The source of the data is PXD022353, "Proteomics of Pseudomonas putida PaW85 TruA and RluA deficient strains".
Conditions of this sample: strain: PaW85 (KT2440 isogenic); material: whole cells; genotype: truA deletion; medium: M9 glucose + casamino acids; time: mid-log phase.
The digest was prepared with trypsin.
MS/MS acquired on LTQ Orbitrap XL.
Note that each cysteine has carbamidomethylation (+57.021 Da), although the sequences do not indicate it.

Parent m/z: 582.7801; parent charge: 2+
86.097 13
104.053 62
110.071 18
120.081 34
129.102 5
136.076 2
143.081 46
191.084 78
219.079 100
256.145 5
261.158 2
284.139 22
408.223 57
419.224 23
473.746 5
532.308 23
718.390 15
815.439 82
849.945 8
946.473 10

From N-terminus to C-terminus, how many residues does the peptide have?
10 residues.

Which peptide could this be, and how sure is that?
SMMPWISANK
Match confidence: 99%
Also possible: none close

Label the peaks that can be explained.
immonium L/I: 86.097
immonium M: 104.053
y1-H2O: 129.102
a2: 191.084
b2: 219.079
int. PW-CO: 256.145
y2: 261.158
int. PW: 284.139
y7^2: 408.223
y4: 419.224
y8^2: 473.746
y5: 532.308
y6: 718.390
y7: 815.439
y8: 946.473

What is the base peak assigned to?
For m/z 219.079, the assignment is b2: the first 2 residues (SM), charge 1+.

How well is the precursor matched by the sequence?
-0.9 ppm, based on a calculated m/z of 582.7806.